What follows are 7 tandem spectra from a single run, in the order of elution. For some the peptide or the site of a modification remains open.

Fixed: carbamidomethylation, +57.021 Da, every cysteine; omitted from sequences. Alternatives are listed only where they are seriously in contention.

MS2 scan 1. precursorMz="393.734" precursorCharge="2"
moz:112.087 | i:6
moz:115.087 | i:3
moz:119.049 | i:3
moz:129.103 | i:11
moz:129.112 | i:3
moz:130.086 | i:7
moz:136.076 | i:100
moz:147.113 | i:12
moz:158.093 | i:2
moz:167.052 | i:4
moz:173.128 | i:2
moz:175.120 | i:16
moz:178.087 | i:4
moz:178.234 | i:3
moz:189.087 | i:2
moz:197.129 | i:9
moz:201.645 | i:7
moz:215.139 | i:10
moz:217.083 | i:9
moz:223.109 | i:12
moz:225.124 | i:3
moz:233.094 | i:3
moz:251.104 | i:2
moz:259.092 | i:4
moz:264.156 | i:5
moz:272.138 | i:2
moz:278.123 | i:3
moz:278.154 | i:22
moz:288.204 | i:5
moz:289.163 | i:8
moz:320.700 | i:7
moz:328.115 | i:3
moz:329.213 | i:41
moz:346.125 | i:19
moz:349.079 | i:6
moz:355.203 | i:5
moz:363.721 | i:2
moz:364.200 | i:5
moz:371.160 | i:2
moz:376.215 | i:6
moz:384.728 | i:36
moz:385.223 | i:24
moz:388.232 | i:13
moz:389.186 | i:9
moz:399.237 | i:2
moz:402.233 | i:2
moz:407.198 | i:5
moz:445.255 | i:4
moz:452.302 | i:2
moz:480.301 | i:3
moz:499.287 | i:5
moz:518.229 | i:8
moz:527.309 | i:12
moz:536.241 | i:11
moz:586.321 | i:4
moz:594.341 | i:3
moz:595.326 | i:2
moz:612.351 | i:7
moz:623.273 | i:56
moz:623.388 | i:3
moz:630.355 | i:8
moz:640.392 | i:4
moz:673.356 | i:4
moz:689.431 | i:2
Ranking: not identified
Measured neutral mass: 785.453 Da

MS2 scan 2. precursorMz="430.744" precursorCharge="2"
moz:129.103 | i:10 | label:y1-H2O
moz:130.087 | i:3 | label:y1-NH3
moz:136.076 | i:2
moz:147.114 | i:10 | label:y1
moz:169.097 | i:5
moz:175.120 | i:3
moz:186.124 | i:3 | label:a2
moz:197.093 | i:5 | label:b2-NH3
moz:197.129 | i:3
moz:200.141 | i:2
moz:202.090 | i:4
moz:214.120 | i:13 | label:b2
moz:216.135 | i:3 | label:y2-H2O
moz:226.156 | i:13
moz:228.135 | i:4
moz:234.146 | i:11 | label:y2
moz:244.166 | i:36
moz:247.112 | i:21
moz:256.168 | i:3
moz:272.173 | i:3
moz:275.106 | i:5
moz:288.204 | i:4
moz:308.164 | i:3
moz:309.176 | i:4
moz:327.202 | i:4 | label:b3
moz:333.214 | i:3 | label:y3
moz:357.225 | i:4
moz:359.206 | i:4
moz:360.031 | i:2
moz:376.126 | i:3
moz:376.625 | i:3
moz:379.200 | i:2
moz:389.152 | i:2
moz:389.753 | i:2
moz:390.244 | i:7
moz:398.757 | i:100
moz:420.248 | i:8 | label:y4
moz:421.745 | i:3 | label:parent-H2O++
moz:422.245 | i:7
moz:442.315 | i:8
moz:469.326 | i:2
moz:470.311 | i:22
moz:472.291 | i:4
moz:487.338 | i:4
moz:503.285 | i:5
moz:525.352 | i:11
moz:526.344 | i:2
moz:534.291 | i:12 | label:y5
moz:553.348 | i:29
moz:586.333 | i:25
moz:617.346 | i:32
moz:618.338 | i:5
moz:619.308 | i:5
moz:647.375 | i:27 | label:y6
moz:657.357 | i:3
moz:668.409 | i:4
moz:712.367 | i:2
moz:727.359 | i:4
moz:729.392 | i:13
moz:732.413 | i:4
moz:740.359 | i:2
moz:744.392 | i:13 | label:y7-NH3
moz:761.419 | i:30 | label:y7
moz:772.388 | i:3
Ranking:
  VNLNSVSK - fairly confident
Elemental formula: C36H65N11O13
Monoisotopic mass: 859.4763 Da
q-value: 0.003
Measured neutral mass: 859.473 Da

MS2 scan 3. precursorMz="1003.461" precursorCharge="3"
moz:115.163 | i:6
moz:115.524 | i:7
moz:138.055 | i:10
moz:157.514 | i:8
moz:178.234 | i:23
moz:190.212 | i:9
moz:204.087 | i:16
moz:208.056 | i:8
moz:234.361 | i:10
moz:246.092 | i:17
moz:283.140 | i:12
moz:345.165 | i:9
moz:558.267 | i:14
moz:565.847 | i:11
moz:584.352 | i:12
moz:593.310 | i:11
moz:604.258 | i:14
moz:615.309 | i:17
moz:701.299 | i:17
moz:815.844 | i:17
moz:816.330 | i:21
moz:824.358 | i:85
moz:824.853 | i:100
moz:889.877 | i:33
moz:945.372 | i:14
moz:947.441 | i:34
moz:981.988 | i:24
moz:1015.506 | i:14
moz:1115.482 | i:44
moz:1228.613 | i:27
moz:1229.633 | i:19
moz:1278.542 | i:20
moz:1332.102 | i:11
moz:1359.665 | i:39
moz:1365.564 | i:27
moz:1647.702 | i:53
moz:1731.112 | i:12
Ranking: unassigned
Measured neutral mass: 3007.361 Da

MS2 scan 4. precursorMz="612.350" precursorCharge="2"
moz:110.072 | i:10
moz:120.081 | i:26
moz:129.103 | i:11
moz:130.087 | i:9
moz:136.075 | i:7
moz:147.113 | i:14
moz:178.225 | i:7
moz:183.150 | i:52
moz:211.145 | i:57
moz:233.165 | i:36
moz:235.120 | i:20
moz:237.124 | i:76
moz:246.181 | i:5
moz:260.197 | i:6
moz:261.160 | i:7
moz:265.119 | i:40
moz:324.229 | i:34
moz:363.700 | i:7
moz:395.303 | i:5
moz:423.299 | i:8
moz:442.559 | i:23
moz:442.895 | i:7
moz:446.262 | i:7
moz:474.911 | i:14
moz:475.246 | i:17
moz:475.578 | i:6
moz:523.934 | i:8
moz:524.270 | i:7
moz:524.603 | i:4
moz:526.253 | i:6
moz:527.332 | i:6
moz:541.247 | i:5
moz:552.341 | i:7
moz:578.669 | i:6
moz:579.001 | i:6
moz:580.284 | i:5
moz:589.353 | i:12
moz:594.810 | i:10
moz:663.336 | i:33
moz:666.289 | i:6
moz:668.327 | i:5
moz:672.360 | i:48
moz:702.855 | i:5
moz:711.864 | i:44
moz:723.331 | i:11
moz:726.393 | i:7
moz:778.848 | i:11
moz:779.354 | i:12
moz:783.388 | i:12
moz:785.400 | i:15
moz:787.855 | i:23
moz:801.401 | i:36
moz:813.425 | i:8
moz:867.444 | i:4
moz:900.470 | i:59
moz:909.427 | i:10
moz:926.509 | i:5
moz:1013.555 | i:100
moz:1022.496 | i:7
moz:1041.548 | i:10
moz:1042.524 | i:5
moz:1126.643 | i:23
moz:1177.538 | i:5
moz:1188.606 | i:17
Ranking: none found
Measured neutral mass: 1222.685 Da

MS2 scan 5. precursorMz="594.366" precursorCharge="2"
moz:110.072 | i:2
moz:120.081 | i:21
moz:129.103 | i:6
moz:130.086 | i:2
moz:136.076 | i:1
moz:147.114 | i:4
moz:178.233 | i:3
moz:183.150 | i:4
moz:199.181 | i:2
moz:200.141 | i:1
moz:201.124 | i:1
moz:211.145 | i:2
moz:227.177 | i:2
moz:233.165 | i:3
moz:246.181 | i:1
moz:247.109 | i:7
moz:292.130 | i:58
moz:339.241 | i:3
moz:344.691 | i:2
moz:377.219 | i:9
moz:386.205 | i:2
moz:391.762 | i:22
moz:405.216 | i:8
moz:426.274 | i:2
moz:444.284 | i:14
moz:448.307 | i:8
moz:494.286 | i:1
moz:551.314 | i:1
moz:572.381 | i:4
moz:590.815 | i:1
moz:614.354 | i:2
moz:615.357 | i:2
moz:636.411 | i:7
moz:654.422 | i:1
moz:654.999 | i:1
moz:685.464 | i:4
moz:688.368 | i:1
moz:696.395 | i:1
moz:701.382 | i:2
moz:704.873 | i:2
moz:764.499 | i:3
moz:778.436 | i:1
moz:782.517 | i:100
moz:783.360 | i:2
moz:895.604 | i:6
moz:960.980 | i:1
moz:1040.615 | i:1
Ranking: unidentified
Measured neutral mass: 1186.717 Da

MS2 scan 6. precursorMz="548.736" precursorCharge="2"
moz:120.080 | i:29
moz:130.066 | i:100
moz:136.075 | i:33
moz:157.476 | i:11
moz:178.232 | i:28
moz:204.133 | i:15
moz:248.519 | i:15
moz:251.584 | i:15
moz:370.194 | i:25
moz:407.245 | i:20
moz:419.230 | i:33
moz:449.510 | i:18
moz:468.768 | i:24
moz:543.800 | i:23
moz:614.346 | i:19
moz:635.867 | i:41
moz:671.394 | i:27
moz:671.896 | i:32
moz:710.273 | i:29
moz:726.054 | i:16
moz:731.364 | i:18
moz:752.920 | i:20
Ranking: not identified
Measured neutral mass: 1095.457 Da

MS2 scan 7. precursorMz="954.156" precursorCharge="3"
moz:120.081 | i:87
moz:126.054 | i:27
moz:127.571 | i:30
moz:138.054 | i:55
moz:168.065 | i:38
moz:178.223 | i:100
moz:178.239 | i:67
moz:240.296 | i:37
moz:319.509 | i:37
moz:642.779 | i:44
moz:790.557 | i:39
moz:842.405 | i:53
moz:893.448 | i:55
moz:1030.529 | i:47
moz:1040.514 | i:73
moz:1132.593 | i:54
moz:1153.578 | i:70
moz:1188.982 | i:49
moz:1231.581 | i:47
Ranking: unidentified
Measured neutral mass: 2859.446 Da

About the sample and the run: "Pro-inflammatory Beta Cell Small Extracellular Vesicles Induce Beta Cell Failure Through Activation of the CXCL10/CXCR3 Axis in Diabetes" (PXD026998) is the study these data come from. Organism of origin: Mus musculus. Sample conditions: strain: MIN6; material: small extracellular vesicles from beta cells; treatment: pro-inflammatory cytokines. The peptides result from digestion with trypsin. Instrument and fragmentation method: Orbitrap Fusion Lumos, HCD.